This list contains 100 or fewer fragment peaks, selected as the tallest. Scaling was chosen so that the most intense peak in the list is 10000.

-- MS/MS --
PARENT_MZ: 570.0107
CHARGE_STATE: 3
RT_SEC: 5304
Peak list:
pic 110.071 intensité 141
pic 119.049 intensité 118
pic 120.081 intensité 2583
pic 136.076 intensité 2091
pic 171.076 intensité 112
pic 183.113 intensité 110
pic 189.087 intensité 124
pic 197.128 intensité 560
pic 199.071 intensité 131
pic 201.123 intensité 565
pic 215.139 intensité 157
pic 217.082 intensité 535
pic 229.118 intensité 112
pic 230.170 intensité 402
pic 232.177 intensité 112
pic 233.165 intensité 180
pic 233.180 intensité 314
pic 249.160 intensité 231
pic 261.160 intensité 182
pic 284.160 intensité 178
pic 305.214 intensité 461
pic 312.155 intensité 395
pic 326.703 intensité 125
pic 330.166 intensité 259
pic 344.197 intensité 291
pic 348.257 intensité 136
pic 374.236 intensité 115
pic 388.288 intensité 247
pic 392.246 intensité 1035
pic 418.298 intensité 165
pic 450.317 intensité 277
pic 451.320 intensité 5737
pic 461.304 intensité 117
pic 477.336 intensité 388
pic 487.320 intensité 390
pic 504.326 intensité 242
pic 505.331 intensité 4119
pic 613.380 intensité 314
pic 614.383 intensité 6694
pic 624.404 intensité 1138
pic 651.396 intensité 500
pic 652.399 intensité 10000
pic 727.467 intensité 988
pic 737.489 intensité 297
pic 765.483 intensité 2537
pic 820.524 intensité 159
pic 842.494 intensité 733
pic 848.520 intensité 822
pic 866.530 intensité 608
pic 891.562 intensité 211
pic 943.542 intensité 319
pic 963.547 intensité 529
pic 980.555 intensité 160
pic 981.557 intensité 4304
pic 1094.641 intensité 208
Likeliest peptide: (tmtpro)-SLFLTDLYK(tmtpro), 0.99
Modified residues: a TMTpro tag on the N-terminus and a TMTpro tag on K9
Monoisotopic mass: 1707.0104 Da
Precursor error: -0.1 ppm
Bond coverage: 8 of 8
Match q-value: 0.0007
Observed mass: 1707.010 Da
Identified fragments:
451.320: y1
614.383: y2
727.467: y3
842.494: y4
943.542: y5
392.246: b1
505.331: b2
652.399: b3
765.483: b4
866.530: b5
981.557: b6
1094.641: b7
487.320: b2-H2O
848.520: b5-H2O
963.547: b6-H2O
477.336: a2
624.404: a3
737.489: a4
189.087: internal-TD-CO
197.128: internal-LT-H2O
199.071: internal-TD-H2O
201.123: internal-DL-CO
215.139: internal-LT
217.082: internal-TD
229.118: internal-DL
233.165: internal-LF-CO
261.160: internal-LF
312.155: internal-LTD-H2O
330.166: internal-LTD
120.081: imm(F)
136.076: imm(Y)
305.214: intact tag

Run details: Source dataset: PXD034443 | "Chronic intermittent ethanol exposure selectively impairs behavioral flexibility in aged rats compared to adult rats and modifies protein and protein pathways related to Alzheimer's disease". This sample is of Rattus norvegicus origin. Conditions of this sample: material: hippocampus; time: aged (70 weeks old at start); tmt mix: ethanol gavage and water gavage rats; fraction: 20. Cleavage enzyme: trypsin. Mass spectrometer used: Q Exactive HF.